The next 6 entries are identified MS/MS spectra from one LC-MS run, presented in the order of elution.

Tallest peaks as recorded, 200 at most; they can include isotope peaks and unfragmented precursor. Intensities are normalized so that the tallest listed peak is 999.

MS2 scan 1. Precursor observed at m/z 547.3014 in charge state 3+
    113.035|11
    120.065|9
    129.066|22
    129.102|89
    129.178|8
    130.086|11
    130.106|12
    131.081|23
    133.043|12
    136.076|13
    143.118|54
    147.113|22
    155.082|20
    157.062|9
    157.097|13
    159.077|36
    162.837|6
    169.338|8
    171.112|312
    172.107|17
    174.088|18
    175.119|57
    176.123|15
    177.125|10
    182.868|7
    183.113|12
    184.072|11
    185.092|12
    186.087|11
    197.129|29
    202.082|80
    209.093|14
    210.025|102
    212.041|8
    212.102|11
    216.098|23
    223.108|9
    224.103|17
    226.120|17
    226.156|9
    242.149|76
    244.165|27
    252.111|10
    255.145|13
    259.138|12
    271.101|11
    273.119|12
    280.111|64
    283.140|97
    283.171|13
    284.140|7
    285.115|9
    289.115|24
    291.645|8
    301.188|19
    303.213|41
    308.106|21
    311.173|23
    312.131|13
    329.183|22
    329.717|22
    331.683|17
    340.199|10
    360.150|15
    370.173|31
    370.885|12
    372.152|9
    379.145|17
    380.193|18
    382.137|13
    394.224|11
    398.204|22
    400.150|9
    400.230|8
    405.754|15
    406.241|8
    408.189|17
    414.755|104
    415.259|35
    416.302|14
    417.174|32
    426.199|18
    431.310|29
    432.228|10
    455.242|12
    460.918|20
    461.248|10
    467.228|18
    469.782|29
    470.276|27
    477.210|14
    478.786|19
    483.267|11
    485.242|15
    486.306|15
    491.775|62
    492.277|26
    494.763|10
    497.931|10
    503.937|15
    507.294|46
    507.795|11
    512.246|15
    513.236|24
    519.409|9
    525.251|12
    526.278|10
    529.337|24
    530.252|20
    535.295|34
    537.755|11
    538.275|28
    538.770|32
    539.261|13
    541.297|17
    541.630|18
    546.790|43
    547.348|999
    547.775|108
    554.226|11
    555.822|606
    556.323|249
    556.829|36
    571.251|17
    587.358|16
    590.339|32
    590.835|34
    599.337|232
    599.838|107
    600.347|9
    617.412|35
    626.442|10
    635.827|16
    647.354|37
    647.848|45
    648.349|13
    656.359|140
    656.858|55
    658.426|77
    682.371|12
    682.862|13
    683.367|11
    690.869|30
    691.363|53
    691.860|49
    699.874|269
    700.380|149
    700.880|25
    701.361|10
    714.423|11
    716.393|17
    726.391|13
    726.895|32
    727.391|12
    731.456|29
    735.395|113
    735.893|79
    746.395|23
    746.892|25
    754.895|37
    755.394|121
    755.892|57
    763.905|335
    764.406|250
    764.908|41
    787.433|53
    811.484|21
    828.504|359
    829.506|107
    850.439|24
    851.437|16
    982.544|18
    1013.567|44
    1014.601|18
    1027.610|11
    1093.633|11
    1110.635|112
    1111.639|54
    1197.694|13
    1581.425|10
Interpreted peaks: [(147.11, "y1 +K"), (303.21, "y2 +R"), (431.31, "y3 +K"), (617.41, "y5 +SV"), (731.46, "y6 +N"), (828.50, "y7 +P"), (414.76, "y7 2+"), (478.79, "y8 2+ +Q"), (507.29, "y9 2+ +G"), (1110.64, "y10 +P"), (555.82, "y10 2+"), (599.34, "y11 2+ +S"), (656.36, "y12 2+ +N"), (699.87, "y13 2+ +S"), (735.40, "y14 2+ +A"), (763.91, "y15 2+ +G"), (171.11, "b2 +LG"), (242.15, "b3 +A"), (329.18, "b4 +S"), (530.25, "b6 +NS"), (129.10, "y1-H2O"), (130.09, "y1-NH3"), (714.42, "y6-NH3"), (811.48, "y7-NH3"), (405.75, "y7-H2O 2+"), (406.24, "y7-NH3 2+"), (469.78, "y8-H2O 2+"), (470.28, "y8-NH3 2+"), (590.34, "y11-H2O 2+"), (647.35, "y12-H2O 2+"), (647.85, "y12-NH3 2+"), (690.87, "y13-H2O 2+"), (691.36, "y13-NH3 2+"), (726.39, "y14-H2O 2+"), (754.90, "y15-H2O 2+"), (755.39, "y15-NH3 2+"), (311.17, "b4-H2O"), (426.20, "b5-NH3"), (512.25, "b6-H2O"), (513.24, "b6-NH3"), (143.12, "a2"), (301.19, "a4"), (541.30, "prec-H2O 3+"), (129.07, "int(GA)"), (131.08, "int(AS-CO)"), (155.08, "int(PG)"), (157.10, "int(SP-CO)"), (159.08, "int(AS)"), (174.09, "int(SN-CO)"), (184.07, "int(SN-H2O)"), (185.09, "int(SP)"), (186.09, "int(GQ)"), (202.08, "int(SN)"), (212.10, "int(PN)"), (216.10, "int(GAS)"), (226.12, "int(QP)"), (271.10, "int(SNS-H2O)"), (273.12, "int(ASN)"), (283.14, "int(PGQ)"), (289.12, "int(SNS)"), (360.15, "int(ASNS)"), (370.17, "int(SPGQ)"), (380.19, "int(PGQP)"), (398.20, "int(PNSV)"), (130.11, "y1-H2O isotope"), (284.14, "int(PGQ) isotope"), (415.26, "y7 2+ isotope"), (507.80, "y9 2+ isotope"), (541.63, "prec-H2O 3+ isotope"), (556.32, "y10 2+ isotope"), (556.83, "y10 2+ 2nd isotope"), (590.84, "y11-H2O 2+ isotope"), (599.84, "y11 2+ isotope"), (648.35, "y12-NH3 2+ isotope"), (656.86, "y12 2+ isotope"), (691.86, "y13-NH3 2+ isotope"), (700.38, "y13 2+ isotope"), (700.88, "y13 2+ 2nd isotope"), (735.89, "y14 2+ isotope"), (755.89, "y15-NH3 2+ isotope"), (764.41, "y15 2+ isotope"), (764.91, "y15 2+ 2nd isotope"), (829.51, "y7 isotope"), (1111.64, "y10 isotope")]
What it could be:
1) LGASNSPGQPNSVKRK: high
Probable co-eluting peptide: C(+57.02)FAETPNKK [z=2] - b2 308.11, b3 379.15, y4 486.31, y6 716.39, y7 787.43

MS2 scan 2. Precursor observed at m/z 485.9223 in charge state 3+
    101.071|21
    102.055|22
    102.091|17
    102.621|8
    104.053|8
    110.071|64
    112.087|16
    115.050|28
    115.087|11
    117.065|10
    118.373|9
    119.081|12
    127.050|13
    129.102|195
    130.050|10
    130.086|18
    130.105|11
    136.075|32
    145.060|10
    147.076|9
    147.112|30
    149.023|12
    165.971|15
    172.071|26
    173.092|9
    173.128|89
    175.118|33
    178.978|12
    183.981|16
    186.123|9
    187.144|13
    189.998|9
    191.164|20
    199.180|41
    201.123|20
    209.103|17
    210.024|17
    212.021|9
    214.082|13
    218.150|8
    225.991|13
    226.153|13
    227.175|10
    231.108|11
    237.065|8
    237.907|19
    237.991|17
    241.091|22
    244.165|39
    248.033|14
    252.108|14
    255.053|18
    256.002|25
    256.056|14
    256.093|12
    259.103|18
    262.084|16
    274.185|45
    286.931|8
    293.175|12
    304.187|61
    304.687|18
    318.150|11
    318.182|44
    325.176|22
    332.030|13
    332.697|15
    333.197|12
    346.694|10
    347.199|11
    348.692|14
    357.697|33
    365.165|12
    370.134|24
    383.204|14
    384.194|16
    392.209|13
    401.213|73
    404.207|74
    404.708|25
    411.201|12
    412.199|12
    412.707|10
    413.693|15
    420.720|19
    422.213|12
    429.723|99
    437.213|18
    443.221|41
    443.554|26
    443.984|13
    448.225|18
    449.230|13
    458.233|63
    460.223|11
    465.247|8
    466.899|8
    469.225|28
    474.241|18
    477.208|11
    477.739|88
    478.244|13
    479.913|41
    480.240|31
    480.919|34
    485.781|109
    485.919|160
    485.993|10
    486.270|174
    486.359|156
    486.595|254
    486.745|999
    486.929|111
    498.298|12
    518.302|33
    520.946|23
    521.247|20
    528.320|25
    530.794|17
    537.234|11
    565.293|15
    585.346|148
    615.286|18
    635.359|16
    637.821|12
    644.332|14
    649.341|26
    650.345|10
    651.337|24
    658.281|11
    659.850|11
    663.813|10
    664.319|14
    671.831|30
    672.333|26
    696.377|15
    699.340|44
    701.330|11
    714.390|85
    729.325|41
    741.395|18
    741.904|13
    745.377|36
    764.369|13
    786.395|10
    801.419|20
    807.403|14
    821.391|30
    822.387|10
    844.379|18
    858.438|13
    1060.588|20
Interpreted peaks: [(147.11, "y1 +K"), (518.30, "y4 +TNR"), (649.34, "y5 +M"), (325.18, "y5 2+"), (764.37, "y6 +D"), (821.39, "y7 +G"), (411.20, "y7 2+"), (537.23, "y9 2+ +DH"), (615.29, "y10 2+ +R"), (671.83, "y11 2+ +I"), (448.23, "y11 3+"), (227.18, "b2 +II"), (498.30, "b4 +RD"), (635.36, "b5 +H"), (318.18, "b5 2+"), (346.69, "b6 2+ +G"), (807.40, "b7 +D"), (404.21, "b7 2+"), (129.10, "y1-H2O"), (130.09, "y1-NH3"), (199.18, "a2"), (479.91, "prec-H2O 3+"), (480.24, "prec-NH3 3+"), (485.92, "prec 3+"), (104.05, "imm M"), (110.07, "imm H"), (112.09, "imm R-NH3"), (130.11, "y1-H2O isotope"), (404.71, "b7 2+ isotope"), (650.35, "y5 isotope"), (672.33, "y11 2+ isotope")]
What it could be:
1) IIRDHGDMTNRK: high

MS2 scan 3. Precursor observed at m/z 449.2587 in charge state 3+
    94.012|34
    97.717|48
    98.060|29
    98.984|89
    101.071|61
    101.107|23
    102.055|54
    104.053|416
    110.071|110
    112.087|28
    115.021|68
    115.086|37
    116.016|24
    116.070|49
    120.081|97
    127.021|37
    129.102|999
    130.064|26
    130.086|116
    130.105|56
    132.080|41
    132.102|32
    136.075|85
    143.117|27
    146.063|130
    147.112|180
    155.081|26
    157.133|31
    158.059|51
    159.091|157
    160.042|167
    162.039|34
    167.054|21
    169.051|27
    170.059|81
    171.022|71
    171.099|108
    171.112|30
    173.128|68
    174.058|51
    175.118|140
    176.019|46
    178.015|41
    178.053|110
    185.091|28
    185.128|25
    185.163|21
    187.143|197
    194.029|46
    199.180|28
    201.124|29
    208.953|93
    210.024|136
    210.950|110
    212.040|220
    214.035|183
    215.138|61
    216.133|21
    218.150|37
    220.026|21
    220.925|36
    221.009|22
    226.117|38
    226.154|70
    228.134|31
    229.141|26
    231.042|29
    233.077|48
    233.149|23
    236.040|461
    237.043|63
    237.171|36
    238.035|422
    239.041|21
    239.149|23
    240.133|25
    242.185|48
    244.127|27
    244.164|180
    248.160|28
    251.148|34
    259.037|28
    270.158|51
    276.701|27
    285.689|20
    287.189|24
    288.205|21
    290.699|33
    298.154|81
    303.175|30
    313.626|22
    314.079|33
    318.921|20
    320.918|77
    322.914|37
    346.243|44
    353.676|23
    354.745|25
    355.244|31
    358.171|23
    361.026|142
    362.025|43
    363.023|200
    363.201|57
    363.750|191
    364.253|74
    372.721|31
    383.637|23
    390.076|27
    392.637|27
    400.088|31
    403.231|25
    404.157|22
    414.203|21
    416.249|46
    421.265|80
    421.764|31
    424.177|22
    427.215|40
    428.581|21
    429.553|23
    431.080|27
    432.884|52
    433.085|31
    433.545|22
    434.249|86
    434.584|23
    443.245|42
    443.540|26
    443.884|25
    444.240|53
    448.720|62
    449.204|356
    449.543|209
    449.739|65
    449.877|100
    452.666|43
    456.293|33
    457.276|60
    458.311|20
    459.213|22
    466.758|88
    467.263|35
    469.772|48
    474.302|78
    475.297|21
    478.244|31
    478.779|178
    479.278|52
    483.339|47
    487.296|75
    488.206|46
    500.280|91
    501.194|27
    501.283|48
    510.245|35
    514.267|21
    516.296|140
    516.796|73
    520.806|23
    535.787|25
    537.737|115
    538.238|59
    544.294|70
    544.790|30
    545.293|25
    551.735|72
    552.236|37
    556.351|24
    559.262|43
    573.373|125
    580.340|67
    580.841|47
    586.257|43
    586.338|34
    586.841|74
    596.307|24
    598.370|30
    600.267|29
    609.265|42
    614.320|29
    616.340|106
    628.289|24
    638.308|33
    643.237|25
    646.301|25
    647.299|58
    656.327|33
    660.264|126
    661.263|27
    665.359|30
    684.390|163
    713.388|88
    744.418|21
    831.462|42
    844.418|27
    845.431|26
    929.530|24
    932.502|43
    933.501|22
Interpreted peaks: [(175.12, "y1 +R"), (303.18, "y2 +Q"), (487.30, "y4 +AL"), (616.34, "y5 +E"), (372.72, "y6 2+ +K"), (831.46, "y7 +S"), (932.50, "y8 +T"), (466.76, "y8 2+"), (516.30, "y9 2+ +V"), (580.34, "y10 2+ +K"), (298.15, "b2-NH3"), (713.39, "b6-NH3"), (287.19, "a2"), (443.25, "prec-H2O 3+"), (101.07, "imm Q"), (101.11, "imm K"), (102.06, "imm E"), (112.09, "imm R-NH3"), (159.09, "imm W"), (467.26, "y8 2+ isotope"), (516.80, "y9 2+ isotope"), (580.84, "y10 2+ isotope"), (933.50, "y8 isotope")]
What it could be:
1) WKVTSKEALQR: fairly high

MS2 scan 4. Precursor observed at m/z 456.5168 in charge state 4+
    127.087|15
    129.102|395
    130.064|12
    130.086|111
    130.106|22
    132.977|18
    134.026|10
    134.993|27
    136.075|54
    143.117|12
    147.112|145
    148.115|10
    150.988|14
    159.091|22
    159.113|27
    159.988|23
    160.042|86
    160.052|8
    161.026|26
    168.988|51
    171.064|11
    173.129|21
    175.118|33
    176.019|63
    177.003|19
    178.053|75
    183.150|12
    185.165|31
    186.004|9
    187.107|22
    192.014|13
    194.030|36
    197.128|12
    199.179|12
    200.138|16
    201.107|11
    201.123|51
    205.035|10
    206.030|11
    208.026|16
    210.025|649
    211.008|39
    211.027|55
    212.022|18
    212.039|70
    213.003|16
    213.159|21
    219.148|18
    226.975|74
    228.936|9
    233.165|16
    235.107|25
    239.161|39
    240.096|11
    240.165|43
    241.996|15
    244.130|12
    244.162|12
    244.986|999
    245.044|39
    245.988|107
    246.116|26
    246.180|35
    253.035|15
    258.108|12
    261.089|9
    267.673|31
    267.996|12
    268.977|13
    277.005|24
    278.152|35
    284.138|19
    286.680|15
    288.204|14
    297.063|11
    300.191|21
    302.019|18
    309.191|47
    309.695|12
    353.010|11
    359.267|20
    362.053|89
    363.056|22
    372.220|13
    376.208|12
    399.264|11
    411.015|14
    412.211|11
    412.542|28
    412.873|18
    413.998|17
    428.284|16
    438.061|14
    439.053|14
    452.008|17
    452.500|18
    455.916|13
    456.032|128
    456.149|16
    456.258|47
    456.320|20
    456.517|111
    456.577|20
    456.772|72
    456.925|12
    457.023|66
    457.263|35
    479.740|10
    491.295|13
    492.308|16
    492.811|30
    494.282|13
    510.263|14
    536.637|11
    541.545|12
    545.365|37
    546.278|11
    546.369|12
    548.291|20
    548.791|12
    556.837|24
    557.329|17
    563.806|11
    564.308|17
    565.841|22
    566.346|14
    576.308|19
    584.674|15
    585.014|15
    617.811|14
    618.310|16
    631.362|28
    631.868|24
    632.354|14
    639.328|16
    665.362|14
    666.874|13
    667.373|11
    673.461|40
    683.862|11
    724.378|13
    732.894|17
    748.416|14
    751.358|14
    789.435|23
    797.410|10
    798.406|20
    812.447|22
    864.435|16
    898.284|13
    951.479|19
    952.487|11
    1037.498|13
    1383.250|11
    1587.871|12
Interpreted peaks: [(147.11, "y1 +K"), (246.18, "y2 +V"), (359.27, "y3 +L"), (545.37, "y5 +SV"), (673.46, "y6 +K"), (565.84, "y10 2+"), (631.36, "y11 2+ +M"), (666.87, "y12 2+ +A"), (748.42, "y13 2+ +Y"), (812.45, "y14 2+ +K"), (584.67, "y15 3+ +K"), (200.14, "b2 +AK"), (491.30, "b4 +KY"), (1037.50, "b9"), (732.89, "b13 2+"), (789.44, "b14 2+ +L"), (129.10, "y1-H2O"), (130.09, "y1-NH3"), (428.28, "y8-H2O 2+"), (492.31, "y9-H2O 2+"), (492.81, "y9-NH3 2+"), (556.84, "y10-H2O 2+"), (557.33, "y10-NH3 2+"), (724.38, "b13-NH3 2+"), (452.01, "prec-H2O 4+"), (456.52, "prec 4+"), (136.08, "imm Y"), (130.11, "y1-H2O isotope"), (148.12, "y1 isotope"), (456.77, "prec 4+ isotope"), (457.02, "prec 4+ 2nd isotope"), (546.37, "y5 isotope"), (566.35, "y10 2+ isotope"), (631.87, "y11 2+ isotope"), (667.37, "y12 2+ isotope")]
What it could be:
1) AKKYAMEQSIKSVLVK: high

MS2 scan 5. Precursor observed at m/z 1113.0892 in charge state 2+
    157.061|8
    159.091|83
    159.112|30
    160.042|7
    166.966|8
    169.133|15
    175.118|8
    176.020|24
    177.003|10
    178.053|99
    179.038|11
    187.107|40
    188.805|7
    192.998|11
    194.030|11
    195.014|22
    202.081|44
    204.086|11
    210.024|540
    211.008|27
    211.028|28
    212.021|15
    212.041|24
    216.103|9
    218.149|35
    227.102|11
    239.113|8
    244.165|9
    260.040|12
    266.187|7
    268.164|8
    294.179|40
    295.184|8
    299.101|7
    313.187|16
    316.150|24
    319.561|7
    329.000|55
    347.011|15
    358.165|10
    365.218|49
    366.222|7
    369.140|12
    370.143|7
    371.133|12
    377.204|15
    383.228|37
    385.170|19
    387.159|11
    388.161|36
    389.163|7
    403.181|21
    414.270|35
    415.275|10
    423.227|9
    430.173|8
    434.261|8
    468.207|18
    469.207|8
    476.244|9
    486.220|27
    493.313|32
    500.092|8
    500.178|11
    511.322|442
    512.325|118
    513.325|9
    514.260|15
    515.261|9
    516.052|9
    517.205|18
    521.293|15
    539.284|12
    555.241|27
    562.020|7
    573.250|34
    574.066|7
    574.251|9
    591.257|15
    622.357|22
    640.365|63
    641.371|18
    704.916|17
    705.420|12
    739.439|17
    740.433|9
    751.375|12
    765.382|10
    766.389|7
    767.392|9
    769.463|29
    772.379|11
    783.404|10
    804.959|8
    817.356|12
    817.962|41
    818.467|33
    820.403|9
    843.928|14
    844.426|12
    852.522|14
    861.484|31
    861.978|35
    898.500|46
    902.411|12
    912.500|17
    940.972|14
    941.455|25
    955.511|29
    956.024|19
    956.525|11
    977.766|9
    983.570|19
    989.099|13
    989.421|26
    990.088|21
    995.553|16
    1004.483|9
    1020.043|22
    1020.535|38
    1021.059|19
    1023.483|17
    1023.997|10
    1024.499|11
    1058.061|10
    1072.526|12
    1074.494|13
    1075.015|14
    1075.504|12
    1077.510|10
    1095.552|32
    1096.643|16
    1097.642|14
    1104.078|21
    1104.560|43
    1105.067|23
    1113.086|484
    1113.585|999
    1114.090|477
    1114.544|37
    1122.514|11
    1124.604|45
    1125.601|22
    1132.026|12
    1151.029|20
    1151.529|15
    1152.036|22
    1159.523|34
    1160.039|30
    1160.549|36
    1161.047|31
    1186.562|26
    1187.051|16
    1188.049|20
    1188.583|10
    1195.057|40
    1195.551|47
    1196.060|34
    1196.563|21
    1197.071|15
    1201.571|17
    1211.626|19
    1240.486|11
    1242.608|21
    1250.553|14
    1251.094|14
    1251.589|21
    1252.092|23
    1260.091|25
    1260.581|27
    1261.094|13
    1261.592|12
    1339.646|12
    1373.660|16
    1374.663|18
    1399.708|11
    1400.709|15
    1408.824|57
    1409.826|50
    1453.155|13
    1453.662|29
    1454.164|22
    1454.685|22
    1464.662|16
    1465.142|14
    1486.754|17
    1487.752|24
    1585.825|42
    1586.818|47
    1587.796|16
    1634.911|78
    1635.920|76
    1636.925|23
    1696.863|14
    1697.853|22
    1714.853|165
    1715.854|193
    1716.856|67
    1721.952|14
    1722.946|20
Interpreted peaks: [(218.15, "y2 +AK"), (414.27, "y4 +PV"), (511.32, "y5 +P"), (640.37, "y6 +E"), (739.44, "y7 +V"), (852.52, "y8 +L"), (983.57, "y9 +M"), (1096.64, "y10 +I"), (1408.82, "y13 +PSK"), (704.92, "y13 2+"), (1634.91, "y15 +PE"), (817.96, "y15 2+"), (1721.95, "y16 +S"), (861.48, "y16 2+"), (955.51, "y18 2+ +ST"), (1020.04, "y19 2+ +E"), (187.11, "b2 +SV"), (316.15, "b3 +E"), (403.18, "b4 +S"), (591.26, "b6 +TS"), (817.36, "b8 +PE"), (1242.61, "b12"), (1373.66, "b13 +M"), (1486.75, "b14 +L"), (1585.83, "b15 +V"), (1714.85, "b16 +E"), (622.36, "y6-H2O"), (385.17, "b4-H2O"), (486.22, "b5-H2O"), (573.25, "b6-H2O"), (1696.86, "b16-H2O"), (1697.85, "b16-NH3"), (159.11, "a2"), (1104.08, "prec-H2O 2+"), (1104.56, "prec-NH3 2+"), (1113.09, "prec 2+"), (268.16, "int(PVA)"), (294.18, "int(PPV)"), (313.19, "int(PSK)"), (365.22, "int(PPVA)"), (423.23, "int(VEPP)"), (539.28, "int(PEPSK)"), (295.18, "int(PPV) isotope"), (366.22, "int(PPVA) isotope"), (415.28, "y4 isotope"), (512.33, "y5 isotope"), (513.33, "y5 2nd isotope"), (574.25, "b6-H2O isotope"), (641.37, "y6 isotope"), (705.42, "y13 2+ isotope"), (818.47, "y15 2+ isotope"), (861.98, "y16 2+ isotope"), (1097.64, "y10 isotope"), (1105.07, "prec-NH3 2+ isotope"), (1113.59, "prec 2+ isotope"), (1114.09, "prec 2+ 2nd isotope"), (1374.66, "b13 isotope"), (1409.83, "y13 isotope"), (1487.75, "b14 isotope"), (1586.82, "b15 isotope"), (1635.92, "y15 isotope"), (1636.93, "y15 2nd isotope"), (1715.85, "b16 isotope"), (1716.86, "b16 2nd isotope"), (1722.95, "y16 isotope")]
What it could be:
1) SVESTSPEPSKIMLVEPPVAK: high

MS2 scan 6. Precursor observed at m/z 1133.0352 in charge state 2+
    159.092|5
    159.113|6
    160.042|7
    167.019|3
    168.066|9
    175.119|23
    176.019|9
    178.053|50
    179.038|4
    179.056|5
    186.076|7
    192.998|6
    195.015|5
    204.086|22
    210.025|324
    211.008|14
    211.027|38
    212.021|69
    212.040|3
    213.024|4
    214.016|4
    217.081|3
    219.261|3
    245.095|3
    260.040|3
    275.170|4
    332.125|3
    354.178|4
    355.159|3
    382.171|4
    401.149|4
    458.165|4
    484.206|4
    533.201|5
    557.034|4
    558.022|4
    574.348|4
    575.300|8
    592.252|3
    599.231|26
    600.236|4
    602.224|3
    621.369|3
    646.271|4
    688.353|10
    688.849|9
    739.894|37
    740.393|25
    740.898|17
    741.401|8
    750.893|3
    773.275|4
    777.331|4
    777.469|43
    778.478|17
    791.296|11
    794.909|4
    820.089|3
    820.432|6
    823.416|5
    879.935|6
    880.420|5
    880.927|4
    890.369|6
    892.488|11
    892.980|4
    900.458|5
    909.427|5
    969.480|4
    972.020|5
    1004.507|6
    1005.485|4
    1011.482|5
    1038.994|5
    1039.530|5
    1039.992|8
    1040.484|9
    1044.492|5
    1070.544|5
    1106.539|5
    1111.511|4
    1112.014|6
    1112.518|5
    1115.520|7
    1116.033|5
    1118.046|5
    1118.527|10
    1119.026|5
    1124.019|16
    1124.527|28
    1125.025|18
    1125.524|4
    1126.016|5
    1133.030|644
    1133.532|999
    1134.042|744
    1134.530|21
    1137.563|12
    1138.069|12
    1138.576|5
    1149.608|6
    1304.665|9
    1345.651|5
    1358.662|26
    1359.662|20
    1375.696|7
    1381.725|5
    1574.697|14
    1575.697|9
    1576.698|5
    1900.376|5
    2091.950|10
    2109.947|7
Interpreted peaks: [(175.12, "y1 +R"), (777.47, "y6"), (892.49, "y7 +D"), (1149.61, "y9 +QE"), (1375.70, "y11 +PE"), (688.35, "y11 2+"), (794.91, "y14 2+ +GGV"), (823.42, "y15 2+ +G"), (245.10, "b2 +(+42.01)-AM"), (332.13, "b3 +S"), (533.20, "b6 +SGG"), (791.30, "b10"), (890.37, "b11 +V"), (574.35, "y4-NH3"), (1004.51, "y8-NH3"), (1358.66, "y11-NH3"), (401.15, "b4-H2O"), (458.17, "b5-H2O"), (602.22, "b7-H2O"), (773.28, "b10-H2O"), (1124.02, "prec-H2O 2+"), (1124.53, "prec-NH3 2+"), (1133.03, "prec 2+"), (355.16, "int(PEQ)"), (484.21, "int(PEQE)"), (599.23, "int(PEQED)"), (600.24, "int(PEQED) isotope"), (688.85, "y11 2+ isotope"), (778.48, "y6 isotope"), (1125.03, "prec-NH3 2+ isotope"), (1125.52, "prec-NH3 2+ 2nd isotope"), (1126.02, "prec-NH3 2+ 3rd isotope"), (1133.53, "prec 2+ isotope"), (1134.04, "prec 2+ 2nd isotope"), (1359.66, "y11-NH3 isotope")]
What it could be:
1) (+42.01)-AMSSGGSGGGVPEQEDSVLFRR: fairly high

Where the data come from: Species listed for the study: Homo sapiens and Mus musculus. Cleavage enzyme: trypsin. The mass spectrometer was Q Exactive.